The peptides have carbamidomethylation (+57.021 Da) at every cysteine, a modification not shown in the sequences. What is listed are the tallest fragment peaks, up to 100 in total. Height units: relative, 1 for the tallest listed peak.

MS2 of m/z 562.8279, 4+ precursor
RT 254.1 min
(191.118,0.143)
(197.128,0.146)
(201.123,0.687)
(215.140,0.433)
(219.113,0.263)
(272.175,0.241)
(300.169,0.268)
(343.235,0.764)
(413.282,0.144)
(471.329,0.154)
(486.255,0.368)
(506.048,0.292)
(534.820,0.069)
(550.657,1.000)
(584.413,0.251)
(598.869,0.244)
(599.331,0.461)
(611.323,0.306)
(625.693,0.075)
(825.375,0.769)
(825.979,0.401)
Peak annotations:
ion	m/z
internal-PV	197.128
a2	201.123
b5(2+)	300.169
y3	343.235
y7(2+)	413.282
y4	471.329
b4	486.255
y9(2+)	534.820
y14(3+)	550.657
y5	584.413
y10(2+)	598.869
b5	599.331
Proposed peptides:
* DLKEIPENIKQDLQIKPVK (prob. 90%)
Modified residues: none
Mass error: -0.6 ppm
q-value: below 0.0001
Source protein: Lon protease (lon-II, Q88KI8)
Position in protein: 738-756
Precursor neutral mass: 2247.282 Da
Stretches of unproven order: D1-E4, P6-I9, Q11-D12, L13-Q14, P17-K19

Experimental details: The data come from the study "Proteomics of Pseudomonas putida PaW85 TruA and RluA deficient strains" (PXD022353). Sample source (organism): Pseudomonas putida KT2440. Sample conditions: strain: PaW85 (KT2440 isogenic); material: whole cells; genotype: truA deletion; medium: M9 glucose + casamino acids; time: mid-log phase. Protein digestion was performed with trypsin. The data come from LTQ Orbitrap XL.